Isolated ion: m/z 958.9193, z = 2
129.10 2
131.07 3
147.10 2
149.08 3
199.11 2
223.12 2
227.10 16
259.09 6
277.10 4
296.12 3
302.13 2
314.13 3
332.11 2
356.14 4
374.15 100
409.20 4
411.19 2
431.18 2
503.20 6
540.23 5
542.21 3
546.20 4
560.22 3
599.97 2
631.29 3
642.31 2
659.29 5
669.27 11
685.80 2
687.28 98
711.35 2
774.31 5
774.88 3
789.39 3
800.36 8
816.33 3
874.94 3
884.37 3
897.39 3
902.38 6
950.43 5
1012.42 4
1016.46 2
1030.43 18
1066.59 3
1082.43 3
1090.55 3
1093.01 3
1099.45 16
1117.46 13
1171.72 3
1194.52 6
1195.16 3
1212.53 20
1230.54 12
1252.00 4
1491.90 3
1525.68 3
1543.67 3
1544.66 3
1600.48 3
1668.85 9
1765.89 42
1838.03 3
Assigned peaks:
* 277.10 = y(2)
* 374.15 = y(3)
* 503.20 = y(4)
* 687.28 = y(6)
* 800.36 = y(7)
* 302.13 = b(3)
* 431.18 = b(4)
* 546.20 = b(5)
* 659.29 = b(6)
* 774.31 = b(7)
* 902.38 = b(8)
* 1030.43 = b(9)
* 1117.46 = b(10)
* 1230.54 = b(11)
* 1543.67 = b(14)
* 259.09 = y(2)-H2O
* 356.14 = y(3)-H2O
* 669.27 = y(6)-H2O
* 884.37 = b(8)-H2O
* 1012.42 = b(9)-H2O
* 1099.45 = b(10)-H2O
* 1212.53 = b(11)-H2O
* 631.29 = a(6)
* 199.11 = internal EP-CO
* 227.10 = internal EP
* 296.12 = internal PSE-H2O
* 314.13 = internal PSE
* 332.11 = internal SED
* 411.19 = internal PSEP
* 540.23 = internal PSEPE
* 1544.66 = b(14) M+1
Likeliest peptide: DVSEDLDQQSLPSEPEE (0.99)
PTMs: none | Molecular formula: C78H121N19O37 | Intensity explained: 73% | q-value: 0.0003 | Precursor neutral mass: 1915.824 Da

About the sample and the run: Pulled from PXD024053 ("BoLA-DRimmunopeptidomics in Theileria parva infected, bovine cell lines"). Sample origin: Bos taurus. The peptides were analyzed without enzymatic digestion.